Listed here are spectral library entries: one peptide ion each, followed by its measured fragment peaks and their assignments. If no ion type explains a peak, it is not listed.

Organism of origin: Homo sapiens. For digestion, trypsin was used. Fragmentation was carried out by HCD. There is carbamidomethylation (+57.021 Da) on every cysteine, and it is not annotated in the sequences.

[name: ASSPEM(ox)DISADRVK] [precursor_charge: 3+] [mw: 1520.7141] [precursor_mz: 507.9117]
M/Z,norm. int.,annotation
129.102,9,y1-H2O
130.086,7,y1-NH3
131.081,28,a2
141.066,11,b2-H2O
147.076,7,internal SS-CO
147.113,16,y1
157.097,10,internal SP-CO
159.076,30,b2
175.072,5,internal SS
185.091,8,internal SP
199.107,11,internal PE-CO
201.124,4,internal IS
227.103,11,internal PE
228.097,22,b3-H2O
338.194,6,y6^2+
402.284,6,y3
426.212,34,y11^3+
455.219,14,y12^3+
489.164,13,internal PEM(ox)D
517.316,9,y4
525.771,11,y9^2+
588.344,16,y5
590.283,15,y10^2+
606.814,24,y11-CH4SO^2+
638.813,100,y11^2+
650.326,11,y12-CH4SO^2+
675.380,50,y6
682.327,33,y12^2+
903.487,13,y8
Match probability: 99%

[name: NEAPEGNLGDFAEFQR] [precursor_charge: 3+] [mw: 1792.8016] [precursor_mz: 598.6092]
M/Z,norm. int.,annotation
175.119,51,y1
216.098,28,a2
226.081,21,b2-H2O
244.092,75,b2
284.124,11,internal PEG
303.177,11,y2
315.130,34,b3
398.168,47,internal PEGN
450.247,56,y3
579.286,77,y4
650.329,100,y5
683.300,23,y12-NH3^2+
695.271,10,b7-NH3
712.291,22,b7
797.390,63,y6
912.418,26,y7
969.443,75,y8
Match probability: 99%

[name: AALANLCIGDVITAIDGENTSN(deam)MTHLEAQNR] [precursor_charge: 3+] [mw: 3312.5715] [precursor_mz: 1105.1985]
M/Z,norm. int.,annotation
115.087,8,a2
133.043,10,imm. C(cam)
143.081,14,b2
175.119,15,y1
185.128,10,internal AL
186.087,14,internal AN
200.139,7,internal NL-CO
228.134,6,internal NL
246.127,7,internal LC-CO
256.165,100,b3
272.124,11,internal GDV
274.122,13,internal LC
289.162,14,y2
299.172,42,internal LAN
299.208,8,a4
327.203,34,b4
370.209,20,internal ALAN
385.209,9,internal IGDV
388.165,13,internal NLC
412.256,8,internal LANL
413.252,7,a5
417.220,18,y3
424.219,78,b5-NH3
441.245,38,b5
446.170,11,internal CIGD
459.203,9,internal ANLC
488.258,39,y4
526.335,12,a6
537.303,42,b6-NH3
554.330,46,b6
617.300,38,y5
697.335,22,b7-NH3
714.361,17,b7
730.385,30,y6
810.418,8,b8-NH3
827.443,8,b8
867.444,27,y7
968.491,27,y8
1099.530,35,y9
1214.556,15,y10
1301.593,11,y11
Match probability: 99%

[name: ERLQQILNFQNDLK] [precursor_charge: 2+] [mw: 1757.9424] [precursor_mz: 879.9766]
M/Z,norm. int.,annotation
101.071,9,imm. Q
120.081,20,imm. F
129.102,23,y1-H2O
130.086,20,y1-NH3
147.113,57,y1
230.078,7,internal ND
260.197,89,y2
269.126,12,b2-NH3
358.139,15,internal QND
375.225,19,y3
382.211,11,b3-NH3
489.266,33,y4
505.203,8,internal FQND
527.300,16,b4
655.353,27,b5
768.436,34,b6
870.980,34,precursor-H2O^2+
871.467,100,precursor-NH3^2+
995.556,44,b8
1142.631,39,b9
1270.694,36,b10
1499.761,92,b12
Match probability: 98%